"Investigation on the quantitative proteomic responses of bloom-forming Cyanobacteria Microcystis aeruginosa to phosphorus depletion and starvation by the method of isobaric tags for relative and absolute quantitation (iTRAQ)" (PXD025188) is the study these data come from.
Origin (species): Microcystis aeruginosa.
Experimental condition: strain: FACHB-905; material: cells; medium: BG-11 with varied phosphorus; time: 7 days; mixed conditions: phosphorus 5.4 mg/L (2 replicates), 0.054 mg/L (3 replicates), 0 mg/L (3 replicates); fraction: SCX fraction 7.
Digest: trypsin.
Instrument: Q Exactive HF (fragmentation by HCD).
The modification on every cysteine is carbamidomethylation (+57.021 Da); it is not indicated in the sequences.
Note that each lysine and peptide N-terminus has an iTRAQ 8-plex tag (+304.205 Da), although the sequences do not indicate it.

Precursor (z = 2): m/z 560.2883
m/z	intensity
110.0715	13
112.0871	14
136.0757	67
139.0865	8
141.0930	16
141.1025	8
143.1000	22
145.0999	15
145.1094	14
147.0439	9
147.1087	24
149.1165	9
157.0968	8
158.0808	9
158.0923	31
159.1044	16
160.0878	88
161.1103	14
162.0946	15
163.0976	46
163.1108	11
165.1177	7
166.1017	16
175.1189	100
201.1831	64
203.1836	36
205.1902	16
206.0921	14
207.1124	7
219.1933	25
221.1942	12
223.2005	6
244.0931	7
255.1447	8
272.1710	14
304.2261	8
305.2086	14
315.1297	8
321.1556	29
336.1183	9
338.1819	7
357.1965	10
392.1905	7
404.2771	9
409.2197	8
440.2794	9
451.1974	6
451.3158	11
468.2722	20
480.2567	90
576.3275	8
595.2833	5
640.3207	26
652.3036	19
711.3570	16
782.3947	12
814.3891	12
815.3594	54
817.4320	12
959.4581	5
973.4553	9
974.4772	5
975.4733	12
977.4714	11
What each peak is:
112.0871,Imm-R-NH3
136.0757,Imm-Y
158.0923,y1-NH3+
175.1189,y1+
244.0931,int. GDA
315.1297,int. GDAA
321.1556,y2-NH3+
338.1819,y2+
392.1905,y3-NH3+
409.2197,y3+
440.2794,a1+
468.2722,b1+
480.2567,y4+
595.2833,y5+
640.3207,b3+
652.3036,y6+
711.3570,b4+
782.3947,b5+
Top hit: YGDAAYR - firm
Mods: only the fixed ones | Error: -3.8 ppm | Share of listed intensity explained: 38% | Taxon: Microcystis aeruginosa | Measured neutral mass: 1118.562 Da | Cleavage: one end was not made by the enzyme | Residues the ladder does not order: none